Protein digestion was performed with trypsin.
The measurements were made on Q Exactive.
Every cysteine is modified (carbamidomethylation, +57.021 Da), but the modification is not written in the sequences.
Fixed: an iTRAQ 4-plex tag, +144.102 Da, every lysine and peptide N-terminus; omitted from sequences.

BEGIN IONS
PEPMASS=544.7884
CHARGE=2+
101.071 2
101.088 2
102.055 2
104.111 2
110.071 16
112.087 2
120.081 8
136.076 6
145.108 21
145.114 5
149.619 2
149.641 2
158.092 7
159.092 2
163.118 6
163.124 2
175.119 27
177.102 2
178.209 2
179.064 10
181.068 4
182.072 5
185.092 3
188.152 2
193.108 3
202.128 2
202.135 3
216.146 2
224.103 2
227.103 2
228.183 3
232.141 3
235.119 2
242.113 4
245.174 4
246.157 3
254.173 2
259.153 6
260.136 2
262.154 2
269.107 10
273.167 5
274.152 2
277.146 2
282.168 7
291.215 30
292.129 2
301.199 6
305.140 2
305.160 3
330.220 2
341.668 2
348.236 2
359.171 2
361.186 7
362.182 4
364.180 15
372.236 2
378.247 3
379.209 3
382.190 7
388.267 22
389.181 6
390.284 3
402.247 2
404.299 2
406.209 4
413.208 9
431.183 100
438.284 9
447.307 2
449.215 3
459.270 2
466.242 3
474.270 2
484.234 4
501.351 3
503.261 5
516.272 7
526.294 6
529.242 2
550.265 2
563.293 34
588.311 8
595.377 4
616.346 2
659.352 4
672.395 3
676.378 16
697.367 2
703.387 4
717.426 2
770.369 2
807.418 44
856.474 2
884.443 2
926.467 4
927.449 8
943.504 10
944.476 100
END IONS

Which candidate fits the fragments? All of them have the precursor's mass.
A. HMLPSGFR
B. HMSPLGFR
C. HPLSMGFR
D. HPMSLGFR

A fits best. The number of matched b and y ions is 9 for A, 6 for B, 4 for C and 4 for D.

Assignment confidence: 0.90
Fragment annotation: {"y1": 175.119, "y3": 379.209, "y4": 466.242, "y5": 563.293, "y6": 676.378, "y7": 807.418, "b1": 282.168, "b2": 413.208, "b3": 526.294, "y1-NH3": 158.092, "y2-NH3": 305.160, "y3-NH3": 362.182, "y4-NH3": 449.215, "y6-NH3": 659.352, "a1": 254.173, "internal PSG-H2O": 224.103, "internal PSG": 242.113, "internal SGF": 292.129, "internal PSGF": 389.181, "imm. H": 110.071, "imm. R-NH3": 112.087, "imm. F": 120.081, "whole tag": 145.108}